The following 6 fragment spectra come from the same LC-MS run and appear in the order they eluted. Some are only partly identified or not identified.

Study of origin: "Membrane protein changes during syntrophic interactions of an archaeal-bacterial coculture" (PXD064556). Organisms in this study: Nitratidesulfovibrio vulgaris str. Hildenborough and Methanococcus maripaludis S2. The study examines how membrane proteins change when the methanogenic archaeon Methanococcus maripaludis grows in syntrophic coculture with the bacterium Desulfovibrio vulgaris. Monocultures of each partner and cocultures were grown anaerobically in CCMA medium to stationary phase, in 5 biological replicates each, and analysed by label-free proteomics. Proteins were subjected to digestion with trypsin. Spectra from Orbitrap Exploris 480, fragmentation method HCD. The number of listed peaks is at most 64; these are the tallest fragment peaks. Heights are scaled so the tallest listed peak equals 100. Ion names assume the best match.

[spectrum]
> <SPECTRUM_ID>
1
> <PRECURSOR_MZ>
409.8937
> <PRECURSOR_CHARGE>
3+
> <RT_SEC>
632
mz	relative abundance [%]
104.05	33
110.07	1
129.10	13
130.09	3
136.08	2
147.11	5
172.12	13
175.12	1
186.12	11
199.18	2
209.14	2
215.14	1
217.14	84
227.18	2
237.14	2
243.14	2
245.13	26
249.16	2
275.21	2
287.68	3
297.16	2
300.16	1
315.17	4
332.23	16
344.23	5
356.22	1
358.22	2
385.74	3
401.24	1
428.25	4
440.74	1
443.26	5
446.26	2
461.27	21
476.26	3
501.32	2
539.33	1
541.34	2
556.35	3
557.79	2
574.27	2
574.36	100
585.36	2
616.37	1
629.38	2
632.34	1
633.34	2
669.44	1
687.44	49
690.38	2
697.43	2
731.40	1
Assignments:
476.26 y(10)++
136.08 Imm-Y
501.32 y(5)
629.38 y(6)
249.16 a(2)
557.79 y(11)++
110.07 Imm-H
175.12 y(1)
440.74 y(9)++
Matches:
1. LYAGGHQGVVAR 90%
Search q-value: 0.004 | Protein match: RNA methyltransferase, TrmH family, group 3 (DVU_0042, Q72G19) | Position in protein: 64-75 | Taxon: Nitratidesulfovibrio vulgaris | Neutral mass: 1226.659 Da
Probable second peptide in the scan: MLLEGKK (2+), giving y(1) 147.11, b(2) 245.13, y(2) 275.21, y(3) 332.23, b(3) 358.22, y(4) 461.27, y(5) 574.36, y(6) 687.44

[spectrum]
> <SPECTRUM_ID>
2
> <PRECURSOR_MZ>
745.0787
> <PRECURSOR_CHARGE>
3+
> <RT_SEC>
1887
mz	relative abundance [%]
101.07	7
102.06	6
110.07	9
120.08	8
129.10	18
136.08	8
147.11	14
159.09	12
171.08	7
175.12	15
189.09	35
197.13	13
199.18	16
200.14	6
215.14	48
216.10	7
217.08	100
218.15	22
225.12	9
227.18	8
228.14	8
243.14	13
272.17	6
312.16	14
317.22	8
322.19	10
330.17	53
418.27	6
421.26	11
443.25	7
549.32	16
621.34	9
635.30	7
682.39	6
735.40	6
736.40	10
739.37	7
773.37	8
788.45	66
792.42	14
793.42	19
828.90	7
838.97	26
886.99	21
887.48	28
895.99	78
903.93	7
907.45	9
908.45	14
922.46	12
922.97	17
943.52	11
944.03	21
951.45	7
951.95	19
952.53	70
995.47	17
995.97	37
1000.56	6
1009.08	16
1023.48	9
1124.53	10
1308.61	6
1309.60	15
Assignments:
217.08 b(2)
895.99 y(16)++
952.53 y(17)++
788.45 y(14)++
330.17 b(3)
189.09 a(2)
887.48 y(16)-NH3++
838.97 y(15)++
218.15 y(2)
944.03 y(17)-NH3++
886.99 y(16)-H2O++
129.10 y(1)-H2O
1009.08 y(18)++
199.18 IL-CO internal
312.16 b(3)-H2O
147.11 y(1)
943.52 y(17)-H2O++
136.08 Imm-Y
227.18 IL internal
317.22 y(3)
228.14 LN internal
216.10 NT internal
443.25 b(4)
682.39 y(6)
102.06 Imm-E
200.14 y(2)-H2O
418.27 y(4)
1000.56 y(18)-NH3++
Matches:
1. SEILNTPIVVVRDDTYTVAK 99%
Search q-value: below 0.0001 | Protein match: Cobyrinic acid a,c-diamide synthase family protein (DVU_1438, Q72C46) | Position in protein: 296-315 | Taxon: Nitratidesulfovibrio vulgaris | Neutral mass: 2232.214 Da
Probable second peptide in the scan: ELSPMQHVGQTDDGWQVFR (3+), giving y(1) 175.12, b(2) 243.14, y(2) 322.19, y(3) 421.26, y(4) 549.32, y(5) 735.40, y(6) 792.42, y(7) 907.45, y(11) 1308.61

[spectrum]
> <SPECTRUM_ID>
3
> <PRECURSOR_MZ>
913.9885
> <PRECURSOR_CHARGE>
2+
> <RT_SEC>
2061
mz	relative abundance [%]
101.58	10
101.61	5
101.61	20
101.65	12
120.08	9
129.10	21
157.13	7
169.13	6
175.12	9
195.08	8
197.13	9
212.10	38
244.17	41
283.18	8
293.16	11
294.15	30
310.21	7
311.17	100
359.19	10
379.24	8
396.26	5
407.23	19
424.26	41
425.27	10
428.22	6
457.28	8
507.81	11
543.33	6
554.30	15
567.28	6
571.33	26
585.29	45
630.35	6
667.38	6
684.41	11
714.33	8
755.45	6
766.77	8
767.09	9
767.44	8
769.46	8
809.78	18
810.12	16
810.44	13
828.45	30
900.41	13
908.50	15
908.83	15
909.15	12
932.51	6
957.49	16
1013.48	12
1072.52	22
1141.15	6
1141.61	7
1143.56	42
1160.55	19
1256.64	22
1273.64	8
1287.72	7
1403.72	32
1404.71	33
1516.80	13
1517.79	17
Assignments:
311.17 b(3)
585.29 PTGTLD internal
1143.56 y(11)
424.26 b(4)
244.17 y(2)
212.10 b(2)
1404.71 y(13) isotope
1403.72 y(13)
294.15 b(3)-NH3
828.45 y(8)
571.33 b(5)
1256.64 y(12)
1072.52 y(10)
129.10 y(1)-H2O
407.23 b(4)-NH3
1517.79 y(14) isotope
957.49 y(9)
554.30 b(5)-NH3
810.44 y(8)-H2O
1516.80 y(14)
293.16 b(3)-H2O
684.41 b(6)
359.19 y(3)
197.13 PV internal
120.08 Imm-F
283.18 a(3)
457.28 PVIF internal
195.08 b(2)-NH3
310.21 PVI internal
169.13 PV-CO internal
543.33 a(5)
667.38 b(6)-NH3
630.35 y(6)
755.45 b(7)
396.26 a(4)
Matches:
1. NPVIFLADEPTGTLDPK 99%
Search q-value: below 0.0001 | Protein match: Methyl coenzyme M reductase, component A2 (atwA, Q6LZK7) | Position in protein: 187-203 | Taxon: Methanococcus maripaludis | Neutral mass: 1825.962 Da

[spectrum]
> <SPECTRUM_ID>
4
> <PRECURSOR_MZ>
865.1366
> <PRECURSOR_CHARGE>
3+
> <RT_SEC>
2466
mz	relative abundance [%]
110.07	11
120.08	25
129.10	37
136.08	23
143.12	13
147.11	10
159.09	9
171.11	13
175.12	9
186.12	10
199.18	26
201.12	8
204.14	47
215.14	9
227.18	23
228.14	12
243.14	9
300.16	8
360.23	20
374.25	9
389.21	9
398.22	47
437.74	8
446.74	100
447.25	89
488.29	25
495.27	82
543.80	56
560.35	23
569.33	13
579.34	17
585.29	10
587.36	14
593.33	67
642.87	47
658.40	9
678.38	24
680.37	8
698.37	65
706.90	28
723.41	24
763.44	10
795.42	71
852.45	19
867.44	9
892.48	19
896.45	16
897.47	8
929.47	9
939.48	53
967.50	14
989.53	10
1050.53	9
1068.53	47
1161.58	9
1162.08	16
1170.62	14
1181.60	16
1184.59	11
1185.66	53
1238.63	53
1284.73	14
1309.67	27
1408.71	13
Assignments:
447.25 y(5)
795.42 b(8)
698.37 b(7)
1238.63 y(12)
939.48 y(9)
1185.66 b(12)
204.14 y(2)
1068.53 y(10)
129.10 y(1)-H2O
1309.67 y(13)
488.29 PPPPV internal
723.41 y(7)
560.35 y(6)
136.08 Imm-Y
360.23 y(4)
892.48 b(9)
852.45 y(8)
1181.60 y(11)
1284.73 b(13)
143.12 VA-CO internal
171.11 VA internal
569.33 b(6)
228.14 VAG internal
147.11 y(1)
989.53 b(10)
186.12 y(2)-H2O
243.14 LE internal
215.14 LE-CO internal
201.12 TV internal
680.37 b(7)-H2O
300.16 GLE internal
Matches:
1. PIASTVEPPPPVVAGLESEYISGVGK 55%
2. IPASTVEPPPPVVAGLESEYISGVGK 20%
Neutral mass: 2592.388 Da

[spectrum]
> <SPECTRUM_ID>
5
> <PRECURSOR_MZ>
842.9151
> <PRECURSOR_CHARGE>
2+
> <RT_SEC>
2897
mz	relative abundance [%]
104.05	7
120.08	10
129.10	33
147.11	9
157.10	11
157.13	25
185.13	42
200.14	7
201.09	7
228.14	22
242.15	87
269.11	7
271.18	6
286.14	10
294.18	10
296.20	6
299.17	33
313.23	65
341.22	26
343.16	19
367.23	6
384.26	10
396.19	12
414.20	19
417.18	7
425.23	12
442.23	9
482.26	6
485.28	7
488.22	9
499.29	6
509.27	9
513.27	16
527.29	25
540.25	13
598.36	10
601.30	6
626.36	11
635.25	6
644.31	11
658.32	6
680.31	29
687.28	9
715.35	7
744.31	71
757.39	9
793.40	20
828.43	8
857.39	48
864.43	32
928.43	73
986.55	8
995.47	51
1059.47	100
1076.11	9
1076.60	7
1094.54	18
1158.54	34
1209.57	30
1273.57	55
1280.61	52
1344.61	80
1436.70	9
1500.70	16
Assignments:
1059.47 y(9)
242.15 b(3)
1344.61 y(12)
928.43 y(8)
744.31 y(6)
313.23 a(4)
1273.57 y(11)
1280.61 y(12)-CH4SO
995.47 y(9)-CH4SO
857.39 y(7)
185.13 b(2)
1158.54 y(10)
129.10 y(1)-H2O
299.17 AGVA internal
864.43 y(8)-CH4SO
1209.57 y(11)-CH4SO
680.31 y(6)-CH4SO
341.22 b(4)
527.29 b(6)
157.13 a(2)
228.14 AGV internal
793.40 y(7)-CH4SO
343.16 GVAD internal
1094.54 y(10)-CH4SO
1500.70 y(14)
540.25 y(4)
425.23 y(3)
626.36 b(7)
157.10 GV internal
294.18 y(2)
120.08 Imm-F
286.14 VAD internal
598.36 a(7)
1436.70 y(14)-CH4SO
509.27 b(6)-H2O
757.39 b(8)
147.11 y(1)
828.43 b(9)
417.18 ADVM internal
104.05 Imm-M
499.29 a(6)
Matches:
1. IAGVADVMALGM(+15.99)DMFK 99%
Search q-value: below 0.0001 | Protein match: inorganic diphosphatase (ppaC, Q72BJ9) | Position in protein: 169-184 | Taxon: Nitratidesulfovibrio vulgaris | Neutral mass: 1683.816 Da

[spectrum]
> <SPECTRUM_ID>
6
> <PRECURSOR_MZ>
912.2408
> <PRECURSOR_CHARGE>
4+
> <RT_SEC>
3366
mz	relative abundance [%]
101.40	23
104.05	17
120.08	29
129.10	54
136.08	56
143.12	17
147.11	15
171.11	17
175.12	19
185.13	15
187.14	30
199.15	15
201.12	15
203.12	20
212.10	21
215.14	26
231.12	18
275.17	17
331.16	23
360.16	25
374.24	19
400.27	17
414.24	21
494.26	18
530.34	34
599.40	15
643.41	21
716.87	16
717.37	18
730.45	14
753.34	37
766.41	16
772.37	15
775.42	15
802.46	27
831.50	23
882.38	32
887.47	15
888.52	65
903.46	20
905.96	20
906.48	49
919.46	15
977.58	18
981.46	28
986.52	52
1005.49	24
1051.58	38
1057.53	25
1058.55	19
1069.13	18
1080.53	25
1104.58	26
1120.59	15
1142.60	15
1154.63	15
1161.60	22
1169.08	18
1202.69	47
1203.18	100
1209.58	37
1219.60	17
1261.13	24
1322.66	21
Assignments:
888.52 y(9)
136.08 Imm-Y
129.10 y(1)-H2O
986.52 y(19)-NH3++
1051.58 y(10)
530.34 y(5)
360.16 b(3)
1005.49 b(9)
831.50 y(8)
643.41 y(6)
203.12 a(2)
1058.55 y(31)+++
374.24 y(3)
717.37 y(14)-H2O++
231.12 b(2)
104.05 Imm-M
147.11 y(1)
730.45 y(7)
Matches:
1. MVELGYIQAILAGNALATHDIESALYGTSLGVNIK 90%
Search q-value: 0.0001 | Protein match: Ornithine cyclodeaminase (MMP1218, Q6LXX7) | Position in protein: 228-262 | Taxon: Methanococcus maripaludis | Neutral mass: 3644.934 Da